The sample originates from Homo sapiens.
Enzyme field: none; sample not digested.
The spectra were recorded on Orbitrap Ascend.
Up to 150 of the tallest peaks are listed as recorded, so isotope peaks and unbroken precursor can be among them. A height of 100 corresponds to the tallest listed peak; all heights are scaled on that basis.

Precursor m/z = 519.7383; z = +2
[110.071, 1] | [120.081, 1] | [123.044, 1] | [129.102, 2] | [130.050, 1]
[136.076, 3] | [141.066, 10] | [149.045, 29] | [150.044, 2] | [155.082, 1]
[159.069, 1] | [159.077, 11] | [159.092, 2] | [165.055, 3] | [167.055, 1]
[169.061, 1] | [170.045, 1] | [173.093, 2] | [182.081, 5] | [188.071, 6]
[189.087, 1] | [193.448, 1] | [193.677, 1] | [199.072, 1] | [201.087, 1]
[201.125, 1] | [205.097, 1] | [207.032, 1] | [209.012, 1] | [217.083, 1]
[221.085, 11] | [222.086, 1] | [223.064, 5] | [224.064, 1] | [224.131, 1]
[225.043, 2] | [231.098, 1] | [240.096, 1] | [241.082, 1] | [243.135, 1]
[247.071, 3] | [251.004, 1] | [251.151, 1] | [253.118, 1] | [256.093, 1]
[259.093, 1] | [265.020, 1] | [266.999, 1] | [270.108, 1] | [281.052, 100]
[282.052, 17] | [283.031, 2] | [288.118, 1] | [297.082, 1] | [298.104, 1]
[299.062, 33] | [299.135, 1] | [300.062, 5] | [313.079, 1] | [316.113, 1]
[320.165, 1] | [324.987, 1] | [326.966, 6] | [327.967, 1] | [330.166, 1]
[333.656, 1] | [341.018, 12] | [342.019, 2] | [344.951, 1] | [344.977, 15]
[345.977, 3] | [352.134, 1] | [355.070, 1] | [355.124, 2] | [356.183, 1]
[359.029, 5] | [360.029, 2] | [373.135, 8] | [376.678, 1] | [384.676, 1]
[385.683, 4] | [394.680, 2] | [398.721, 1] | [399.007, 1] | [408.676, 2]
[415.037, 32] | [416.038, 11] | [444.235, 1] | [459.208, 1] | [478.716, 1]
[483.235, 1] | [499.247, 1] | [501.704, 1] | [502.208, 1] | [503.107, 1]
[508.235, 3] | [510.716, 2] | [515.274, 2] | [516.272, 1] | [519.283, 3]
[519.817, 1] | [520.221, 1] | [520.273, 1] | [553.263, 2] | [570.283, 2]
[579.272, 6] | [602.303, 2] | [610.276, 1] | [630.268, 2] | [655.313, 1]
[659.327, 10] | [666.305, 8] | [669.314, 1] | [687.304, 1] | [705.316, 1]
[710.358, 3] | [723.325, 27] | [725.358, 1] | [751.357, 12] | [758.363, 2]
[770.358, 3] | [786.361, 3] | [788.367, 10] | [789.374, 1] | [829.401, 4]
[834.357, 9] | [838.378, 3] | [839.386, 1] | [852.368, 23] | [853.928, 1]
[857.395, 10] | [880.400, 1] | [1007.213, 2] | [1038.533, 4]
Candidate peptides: {"ASEPRNMAY": "highly likely, 90%"}
Mods: none | Formula: C43H67N13O15S | Calculated mass: 1037.4600 Da | Mass error: +1.9 ppm | Order not fixed by the main ion series: A1-S2, P4-N6
Ion assignments: 182.08 is y1 +Y; 253.12 is y2 +A; 751.36 is y6; 880.40 is y7 +E; 159.08 is b2 +AS; 288.12 is b3 +E; 655.31 is b6 +PRN; 786.36 is b7 +M; 857.40 is b8 +A; 141.07 is b2-H2O; 270.11 is b3-H2O; 384.68 is b7-H2O++; 758.36 is a7; 829.40 is a8; 136.08 is imm Y
Looks chimeric with: GEEGSARM(ox)W (2+), giving 205.10 is y1; 316.11 is b3; 352.13 is y2; 373.14 is b4; 508.24 is y3; 579.27 is y4; 666.31 is y5; 687.30 is b7; 723.33 is y6; 852.37 is y7